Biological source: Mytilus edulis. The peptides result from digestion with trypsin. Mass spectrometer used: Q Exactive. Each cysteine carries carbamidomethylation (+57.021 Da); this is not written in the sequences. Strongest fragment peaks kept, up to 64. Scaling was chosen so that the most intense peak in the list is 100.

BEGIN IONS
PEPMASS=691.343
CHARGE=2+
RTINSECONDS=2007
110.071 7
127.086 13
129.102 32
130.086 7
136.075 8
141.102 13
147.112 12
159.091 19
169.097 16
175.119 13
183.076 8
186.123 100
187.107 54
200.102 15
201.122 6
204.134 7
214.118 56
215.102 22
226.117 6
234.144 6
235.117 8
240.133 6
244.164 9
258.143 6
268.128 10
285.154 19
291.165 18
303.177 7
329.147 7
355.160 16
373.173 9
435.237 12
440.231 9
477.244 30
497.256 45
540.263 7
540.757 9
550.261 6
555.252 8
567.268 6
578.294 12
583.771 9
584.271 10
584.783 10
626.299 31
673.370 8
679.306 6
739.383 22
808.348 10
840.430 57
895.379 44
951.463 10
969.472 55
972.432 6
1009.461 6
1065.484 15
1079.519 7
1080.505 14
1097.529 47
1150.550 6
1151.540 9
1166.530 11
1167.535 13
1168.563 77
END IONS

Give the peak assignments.
110.071: Imm-H; 175.119: y1; 186.123: a2; 200.102: internal AQ; 214.118: b2; 268.128: b3-NH3; 285.154: b3; 303.177: y2; 329.147: internal AQE; 440.231: y3; 497.256: y4; 540.263: b10++; 540.757: y9-NH3++; 584.783: y10++; 626.299: y5; 739.383: y6; 840.430: y7; 951.463: y8-H2O; 969.472: y8; 1080.505: y9-NH3; 1097.529: y9; 1150.550: y10-H2O; 1151.540: y10-NH3; 1168.563: y10

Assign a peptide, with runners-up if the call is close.
NVAQETLEGHQR [99%]

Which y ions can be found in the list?
y1, y2, y3, y4, y5, y6, y7, y8, y9 and y10.

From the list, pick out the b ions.
b2, b3 and b10.

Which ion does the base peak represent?
m/z 186.123 is assigned as a2, that is, the first 2 residues (NV), charge 1+, minus CO.